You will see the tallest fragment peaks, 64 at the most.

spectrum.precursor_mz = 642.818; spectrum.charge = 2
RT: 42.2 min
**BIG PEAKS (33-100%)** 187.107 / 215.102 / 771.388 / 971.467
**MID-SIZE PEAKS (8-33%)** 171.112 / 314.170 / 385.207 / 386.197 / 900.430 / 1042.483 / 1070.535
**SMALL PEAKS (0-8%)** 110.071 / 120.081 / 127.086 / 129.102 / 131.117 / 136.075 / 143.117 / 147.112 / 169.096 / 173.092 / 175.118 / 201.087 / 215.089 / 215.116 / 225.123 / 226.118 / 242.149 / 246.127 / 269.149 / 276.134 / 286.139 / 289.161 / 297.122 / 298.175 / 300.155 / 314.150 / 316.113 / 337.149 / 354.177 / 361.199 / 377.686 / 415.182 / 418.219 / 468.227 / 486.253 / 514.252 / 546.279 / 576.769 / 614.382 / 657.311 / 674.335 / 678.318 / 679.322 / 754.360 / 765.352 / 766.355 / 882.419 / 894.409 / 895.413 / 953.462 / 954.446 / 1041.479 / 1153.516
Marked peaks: y(1) +R 175.118 | y(2) +W 361.199 | y(3) +G 418.219 | y(4) +Q 546.279 | y(5) +Q 674.335 | y(6) +P 771.388 | y(6)^2+ 386.197 | y(7) +E 900.430 | y(8) +A 971.467 | y(9) +V 1070.535 | b(2) +DV 215.102 | b(3) +V 314.170 | b(4) +A 385.207 | b(5) +E 514.252 | y(5)-NH3 657.311 | y(6)-NH3 754.360 | y(6)-NH3^2+ 377.686 | y(7)-H2O 882.419 | y(8)-H2O 953.462 | y(8)-NH3 954.446 | a(2) 187.107 | a(5) 486.253 | internal-VA-CO 143.117 | internal-VA 171.112 | internal-AE-CO 173.092 | internal-AE 201.087 | internal-PQ 226.118 | internal-VAE 300.155 | internal-PQQ 354.177
Candidate: DVVAEPQQGWR - 99%
Modified residues: none
Elemental formula: C56H85N17O18
Calculated monoisotopic mass: 1283.6258 Da
Precursor neutral mass: 1283.621 Da
Order not shown by the fragments: D1-V2

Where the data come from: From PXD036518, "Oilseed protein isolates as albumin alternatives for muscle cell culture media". The sample: organism: Brassica napus; material: rapeseed protein isolate; extract: alkaline extraction, acid precipitation, soluble at pH 7.2, ultrafiltration 3 kDa. Proteolysis: trypsin. The mass spectrometer used was Orbitrap Exploris 480, with HCD as the fragmentation method.